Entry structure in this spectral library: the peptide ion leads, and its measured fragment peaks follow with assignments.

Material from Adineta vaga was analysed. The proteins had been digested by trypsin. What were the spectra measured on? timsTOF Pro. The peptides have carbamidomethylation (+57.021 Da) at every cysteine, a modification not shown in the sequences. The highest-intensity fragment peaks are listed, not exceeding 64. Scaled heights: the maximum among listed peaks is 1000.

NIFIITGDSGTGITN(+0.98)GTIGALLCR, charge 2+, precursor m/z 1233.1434
228.1348 | 83 b2
335.1539 | 160 y2
374.2454 | 98 IFI internal
375.2029 | 477 b3
384.2311 | 74
448.2374 | 253 y3
454.2301 | 66
460.2884 | 103
461.2856 | 71
475.2974 | 74
488.2870 | 815 b4
561.3204 | 522 y4
573.3680 | 135
589.3386 | 95
601.3727 | 652 b5
628.3434 | 117
632.3510 | 135 y5
641.3655 | 84
644.3578 | 67
674.4196 | 68
684.4077 | 258 b6-H2O
685.3907 | 156 b6-NH3
689.3029 | 106
689.3787 | 1000 y6
690.3449 | 76
702.4176 | 664 b6
741.4277 | 200 b7-H2O
742.4153 | 77 b7-NH3
751.3414 | 69
759.4421 | 109 b7
802.4644 | 128 y7
874.4659 | 281 b8
897.6583 | 82
903.5089 | 211 y8
932.9587 | 127 y19 2+
960.5262 | 253 y9
961.5065 | 206 b9
962.4953 | 168
963.5244 | 71
980.9888 | 71 y20-NH3 2+
989.5068 | 96 y20 2+
990.0081 | 223 y20 2+ 13C
1000.5023 | 68 b10-H2O
1046.0432 | 97 y21 2+
1075.5537 | 461 y10
1111.0637 | 116 y22-NH3 2+
1119.5615 | 174 b11
1119.5929 | 97
1120.5756 | 427
1133.0286 | 84
1176.6011 | 658 b12
1204.0317 | 66
1215.6235 | 76
1224.1309 | 343 precursor-H2O 2+
1224.5148 | 69
1235.1038 | 327
1235.6224 | 300
1237.6455 | 77
1238.1311 | 68
1289.6711 | 205 b13
1291.6887 | 153
1346.7220 | 66 y13
1347.7108 | 132
1591.8048 | 74 y16
Confidence: 98%